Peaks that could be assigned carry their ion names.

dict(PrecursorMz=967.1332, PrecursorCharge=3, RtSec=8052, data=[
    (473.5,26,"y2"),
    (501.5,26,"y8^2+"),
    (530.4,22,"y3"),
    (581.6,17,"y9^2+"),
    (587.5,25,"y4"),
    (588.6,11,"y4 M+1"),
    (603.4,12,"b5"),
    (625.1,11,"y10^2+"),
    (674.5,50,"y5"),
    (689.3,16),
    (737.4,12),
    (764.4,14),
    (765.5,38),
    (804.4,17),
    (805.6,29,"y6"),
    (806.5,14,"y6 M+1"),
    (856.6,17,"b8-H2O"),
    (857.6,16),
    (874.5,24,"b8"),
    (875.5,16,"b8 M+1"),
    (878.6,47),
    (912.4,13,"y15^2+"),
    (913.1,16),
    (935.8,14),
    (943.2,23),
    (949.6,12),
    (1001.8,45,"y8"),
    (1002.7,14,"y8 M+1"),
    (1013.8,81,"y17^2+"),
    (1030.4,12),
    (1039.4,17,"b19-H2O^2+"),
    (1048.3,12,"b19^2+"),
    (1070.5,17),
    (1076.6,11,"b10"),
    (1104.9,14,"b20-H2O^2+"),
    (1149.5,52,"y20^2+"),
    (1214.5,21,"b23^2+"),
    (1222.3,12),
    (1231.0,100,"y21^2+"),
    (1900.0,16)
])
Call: VNLIYGTISDGC[Carbamidomethyl]TEQSC[Carbamidomethyl]PVMSGGPK[TMT6plex] [0.99]
Theoretical neutral mass: 2898.3765 Da | Precursor error: +0.5 ppm | Bond coverage: 12 of 24 | Protein match: MOB kinase activator 3A (MOB3A, Q96BX8) | Position in protein: 72-96 | Neutral mass: 2898.378 Da

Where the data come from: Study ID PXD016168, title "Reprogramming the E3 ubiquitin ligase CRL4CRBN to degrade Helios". The origin of the sample is Homo sapiens. The sample: run type: fraction series; strain: Jurkat; material: cells; health: T-cell acute lymphoblastic leukemia cell line; time: 4 hours; tmt channels: vehicle (DMSO) x3, ALV1 1 µM, ALV2 1 µM; fraction: 18. Proteins were cut into peptides with trypsin. Data were collected with CID fragmentation on Orbitrap Fusion Lumos. MS2 resolution: low (0.5 m/z tolerance).